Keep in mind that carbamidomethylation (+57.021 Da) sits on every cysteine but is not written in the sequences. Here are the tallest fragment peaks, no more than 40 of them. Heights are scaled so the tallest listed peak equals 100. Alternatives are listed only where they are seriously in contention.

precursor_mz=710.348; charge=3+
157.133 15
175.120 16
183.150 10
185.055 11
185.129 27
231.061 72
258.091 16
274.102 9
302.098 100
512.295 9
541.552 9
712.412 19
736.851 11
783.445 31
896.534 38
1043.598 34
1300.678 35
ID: DDAVALEDPCFLASIHTVR
Probability: 0.99
PTMs: only the fixed ones; Formula: C92H145N25O31S; Monoisotopic mass: 2128.0259 Da; Explained intensity: 91%; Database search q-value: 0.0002; Neutral mass: 2128.022 Da
Peak labels: b3 302.098 | b2 231.061 | y8 896.534 | y11 1300.678 | y9 1043.598 | y7 783.445 | AL internal 185.129 | y6 712.412 | y1 175.120 | PC internal 258.091 | AL-CO internal 157.133 | y4 512.295 | a3 274.102

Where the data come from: Organism of origin: Microbacterium sp. Protease used: trypsin. Tandem mass spectra were obtained on Q Exactive HF.